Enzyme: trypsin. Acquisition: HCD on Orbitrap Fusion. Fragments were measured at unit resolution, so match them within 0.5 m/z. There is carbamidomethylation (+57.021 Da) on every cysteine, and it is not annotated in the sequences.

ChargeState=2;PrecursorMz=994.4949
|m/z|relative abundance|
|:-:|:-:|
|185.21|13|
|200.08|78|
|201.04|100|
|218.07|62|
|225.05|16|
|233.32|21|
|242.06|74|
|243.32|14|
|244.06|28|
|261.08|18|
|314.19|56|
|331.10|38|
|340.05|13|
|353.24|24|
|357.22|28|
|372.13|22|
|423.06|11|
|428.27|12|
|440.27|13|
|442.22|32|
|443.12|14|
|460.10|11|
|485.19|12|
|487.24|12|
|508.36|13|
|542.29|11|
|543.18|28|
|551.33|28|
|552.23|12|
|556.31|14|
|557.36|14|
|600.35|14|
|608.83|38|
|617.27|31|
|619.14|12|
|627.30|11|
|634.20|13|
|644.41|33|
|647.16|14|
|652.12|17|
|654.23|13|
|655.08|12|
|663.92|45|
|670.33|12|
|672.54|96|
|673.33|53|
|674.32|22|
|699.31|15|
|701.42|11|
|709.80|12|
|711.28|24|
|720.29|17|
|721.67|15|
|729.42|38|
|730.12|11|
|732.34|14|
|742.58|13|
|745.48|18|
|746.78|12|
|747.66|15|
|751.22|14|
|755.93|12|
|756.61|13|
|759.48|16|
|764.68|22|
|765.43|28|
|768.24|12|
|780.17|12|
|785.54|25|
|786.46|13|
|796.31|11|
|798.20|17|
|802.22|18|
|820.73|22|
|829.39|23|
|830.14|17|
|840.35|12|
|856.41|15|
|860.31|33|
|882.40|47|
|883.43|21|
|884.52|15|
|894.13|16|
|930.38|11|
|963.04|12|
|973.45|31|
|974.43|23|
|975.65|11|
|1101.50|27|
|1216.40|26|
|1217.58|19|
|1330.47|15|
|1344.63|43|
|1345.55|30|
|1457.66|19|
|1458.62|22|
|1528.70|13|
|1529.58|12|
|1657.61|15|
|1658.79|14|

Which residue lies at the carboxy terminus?
It is alanine (A).

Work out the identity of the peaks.
m/z 218.07: y2 +QA
m/z 331.10: y3 +L
m/z 460.10: y4 +E
m/z 644.41: y6 +IA
m/z 1344.63: y12
m/z 242.06: b2 +KL
m/z 357.22: b3 +D
m/z 543.18: b5 +GE
m/z 745.48: b7 +TT
m/z 860.31: b8 +D
m/z 973.45: b9 +L
m/z 1101.50: b10 +Q
m/z 1216.40: b11 +D
m/z 608.83: b11^2+
m/z 1457.66: b13 +QI
m/z 729.42: b13^2+
m/z 1528.70: b14 +A
m/z 1657.61: b15 +E
m/z 200.08: y2-H2O
m/z 201.04: y2-NH3
m/z 442.22: y4-H2O
m/z 225.05: b2-NH3
m/z 627.30: b6-NH3 or y6-NH3
m/z 974.43: b9 isotope
m/z 1217.58: b11 isotope
m/z 1345.55: y12 isotope
m/z 1458.62: b13 isotope
m/z 1529.58: b14 isotope
m/z 1658.79: b15 isotope

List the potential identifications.
KLDGETTDLQDQIAELQA (0.99)

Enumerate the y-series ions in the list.
y2, y3, y4, y6 and y12.

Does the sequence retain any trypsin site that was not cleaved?
Yes; the enzyme missed 1, after K1.